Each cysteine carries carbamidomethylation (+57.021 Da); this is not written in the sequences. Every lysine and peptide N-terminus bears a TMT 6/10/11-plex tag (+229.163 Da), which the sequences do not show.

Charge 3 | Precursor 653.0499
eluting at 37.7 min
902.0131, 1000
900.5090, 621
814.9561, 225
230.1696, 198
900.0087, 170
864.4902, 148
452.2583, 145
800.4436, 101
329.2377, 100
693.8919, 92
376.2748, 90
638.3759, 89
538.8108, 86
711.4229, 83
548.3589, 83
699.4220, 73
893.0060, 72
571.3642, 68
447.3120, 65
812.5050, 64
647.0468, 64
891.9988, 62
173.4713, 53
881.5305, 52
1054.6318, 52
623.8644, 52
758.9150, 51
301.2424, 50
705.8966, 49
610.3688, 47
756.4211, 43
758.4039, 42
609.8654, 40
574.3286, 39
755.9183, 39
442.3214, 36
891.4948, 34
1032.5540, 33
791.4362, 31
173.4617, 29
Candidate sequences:
1. VIEQLLEAVYTAK plus a sodium ion in place of a proton (+21.982 Da), site not determined (fairly confident)
Protein's organism: Chaetomium thermophilum
Observed mass: 1956.128 Da
Assignments: whole tag = 230.1696 | a(1) = 301.2424 | b(1) = 329.2377 | y(1) = 376.2748 | b(2) = 442.3214 | y(2) = 447.3120 | y(3) = 548.3589 | b(3) = 571.3642 | precursor-18^3 = 647.0468 | y(10)^2 = 693.8919 | b(4) = 699.4220 | y(4) = 711.4229 | b(5) = 812.5050 | y(12)^2 = 814.9561 | y(6) = 881.5305 | y(7) = 1032.5540

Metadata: Sample species: Thermochaetoides thermophila. Conditions of this sample: strain: CGMCC 3.17990; material: mycelium; medium: CCM medium; time: 3 days growth; temperature: 30, 50 and 55 °C mixed in one TMT set; fraction: 1. Protein cleavage by trypsin. Instrument = Q Exactive Plus; fragmentation = HCD.